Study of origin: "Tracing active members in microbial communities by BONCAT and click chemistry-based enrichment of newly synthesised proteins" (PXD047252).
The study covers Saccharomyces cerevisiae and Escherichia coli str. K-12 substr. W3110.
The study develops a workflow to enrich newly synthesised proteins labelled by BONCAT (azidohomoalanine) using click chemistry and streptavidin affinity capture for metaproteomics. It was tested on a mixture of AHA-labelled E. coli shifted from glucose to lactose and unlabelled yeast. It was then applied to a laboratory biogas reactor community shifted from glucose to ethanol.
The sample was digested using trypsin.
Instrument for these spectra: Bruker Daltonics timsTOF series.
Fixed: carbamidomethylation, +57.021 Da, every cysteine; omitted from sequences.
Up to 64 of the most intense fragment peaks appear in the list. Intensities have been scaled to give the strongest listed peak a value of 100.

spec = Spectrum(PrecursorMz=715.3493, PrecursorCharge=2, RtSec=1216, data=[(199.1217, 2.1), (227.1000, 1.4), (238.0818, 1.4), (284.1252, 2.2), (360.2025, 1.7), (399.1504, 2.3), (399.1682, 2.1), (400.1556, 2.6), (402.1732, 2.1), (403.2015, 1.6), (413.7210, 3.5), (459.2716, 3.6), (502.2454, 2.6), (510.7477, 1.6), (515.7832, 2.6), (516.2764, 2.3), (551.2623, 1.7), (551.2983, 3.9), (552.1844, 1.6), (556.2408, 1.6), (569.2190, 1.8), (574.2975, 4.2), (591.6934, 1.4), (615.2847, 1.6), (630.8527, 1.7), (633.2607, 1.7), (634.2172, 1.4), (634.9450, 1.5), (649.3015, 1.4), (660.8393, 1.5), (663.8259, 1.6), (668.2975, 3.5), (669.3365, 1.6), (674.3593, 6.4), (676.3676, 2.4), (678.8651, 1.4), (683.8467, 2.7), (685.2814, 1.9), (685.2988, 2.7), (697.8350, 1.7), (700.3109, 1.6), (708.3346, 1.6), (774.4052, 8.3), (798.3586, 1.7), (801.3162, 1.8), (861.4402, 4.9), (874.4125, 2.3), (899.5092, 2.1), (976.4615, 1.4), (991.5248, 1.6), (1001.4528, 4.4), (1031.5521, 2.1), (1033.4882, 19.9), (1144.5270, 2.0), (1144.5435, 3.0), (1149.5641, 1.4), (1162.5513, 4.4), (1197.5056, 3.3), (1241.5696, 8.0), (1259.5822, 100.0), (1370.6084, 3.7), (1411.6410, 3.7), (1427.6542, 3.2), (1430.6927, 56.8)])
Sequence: AVPEGDSTVDVANR
Match confidence: 0.99
Alternatives: -
Precursor mass error: -0.3 ppm | Share of listed intensity explained: 50% | Cleavages seen: 9 of 13 | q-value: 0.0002
Explained peaks: y12 1259.5822 | y10 1033.4882 | y7 774.4052 | y12-H2O 1241.5696 | y8 861.4402 | y11 1162.5513 | y5 574.2975 | y4 459.2716 | internal PEGD 399.1504 | internal PEG 284.1252 | y11-H2O 1144.5270 | y3 360.2025 | y9 976.4615 | internal PE 227.1000